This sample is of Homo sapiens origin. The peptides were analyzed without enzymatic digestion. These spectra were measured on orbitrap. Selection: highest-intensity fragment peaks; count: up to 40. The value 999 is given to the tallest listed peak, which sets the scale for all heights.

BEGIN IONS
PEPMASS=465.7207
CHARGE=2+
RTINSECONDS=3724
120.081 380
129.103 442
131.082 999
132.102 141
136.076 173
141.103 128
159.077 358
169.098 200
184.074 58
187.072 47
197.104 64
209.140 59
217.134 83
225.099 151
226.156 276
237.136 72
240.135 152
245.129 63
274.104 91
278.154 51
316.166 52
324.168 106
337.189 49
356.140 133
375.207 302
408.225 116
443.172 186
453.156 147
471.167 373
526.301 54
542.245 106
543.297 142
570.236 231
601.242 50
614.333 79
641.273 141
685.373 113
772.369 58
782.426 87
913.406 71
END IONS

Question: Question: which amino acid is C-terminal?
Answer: Leucine or isoleucine (L/I).

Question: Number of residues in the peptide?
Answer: It contains 9 residues.

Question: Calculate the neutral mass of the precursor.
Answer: That works out to 929.427 Da: (m/z − 1.00728) × 2.

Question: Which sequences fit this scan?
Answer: SADMSHVAL
Confidence in the match: 95%

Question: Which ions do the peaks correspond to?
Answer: a2 (131.08), y1 (132.10), b2 (159.08), b3 (274.10), int SHV (324.17), int MSH (356.14), int DMSH (471.17), y5 (526.30), y7 (772.37)
Probable co-eluting peptide: FPAAPAPKM [z=2] - b2 (245.13), y2 (278.15), b3 (316.17), y3 (375.21), y5 (543.30), y6 (614.33), y7 (685.37), y8 (782.43)